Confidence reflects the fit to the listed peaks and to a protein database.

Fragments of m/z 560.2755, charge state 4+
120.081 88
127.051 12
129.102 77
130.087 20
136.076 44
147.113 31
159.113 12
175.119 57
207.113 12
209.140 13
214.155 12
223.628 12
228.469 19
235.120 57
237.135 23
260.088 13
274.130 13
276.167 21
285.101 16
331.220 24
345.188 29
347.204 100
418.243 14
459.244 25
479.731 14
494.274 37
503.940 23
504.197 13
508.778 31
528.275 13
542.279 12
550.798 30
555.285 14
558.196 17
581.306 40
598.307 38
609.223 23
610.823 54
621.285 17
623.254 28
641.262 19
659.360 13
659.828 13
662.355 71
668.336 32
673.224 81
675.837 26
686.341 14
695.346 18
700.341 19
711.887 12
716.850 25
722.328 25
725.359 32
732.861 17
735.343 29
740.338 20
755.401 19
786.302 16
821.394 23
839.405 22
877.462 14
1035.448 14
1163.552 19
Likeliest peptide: HPGSFDVVHVKDANGN[-17.0265]SFATR (50%); HPGSFDVVHVKDAN[-17.0265]GNSFATR (20%)
Fragment matches, assuming the first:
m/z 175.12: y1 +R
m/z 276.17: y2 +T
m/z 347.20: y3 +A
m/z 494.27: y4 +F
m/z 581.31: y5 +S
m/z 735.34: y7 +GN[-17.0265]
m/z 1035.45: y10 +DAN
m/z 1163.55: y11 +K
m/z 700.34: y13^2 +HV
m/z 235.12: b2 +HP
m/z 641.26: b6
m/z 740.34: b7 +V
m/z 839.41: b8 +V
m/z 659.83: b12^2
m/z 695.35: b13^2 +A
m/z 274.13: b3-18
m/z 623.25: b6-18
m/z 722.33: b7-18
m/z 821.39: b8-18
m/z 479.73: b9-18^2
m/z 686.34: b13-18^2
m/z 120.08: imm(F)

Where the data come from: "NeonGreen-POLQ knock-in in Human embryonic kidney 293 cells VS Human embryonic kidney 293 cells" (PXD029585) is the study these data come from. Sample species: Homo sapiens. Sample details: strain: HEK-293T; material: nuclear extract; extract: mNeonGreen-Trap immunoprecipitation. Digested with trypsin. The measurements used Orbitrap Exploris 480 as the mass spectrometer and HCD for fragmentation.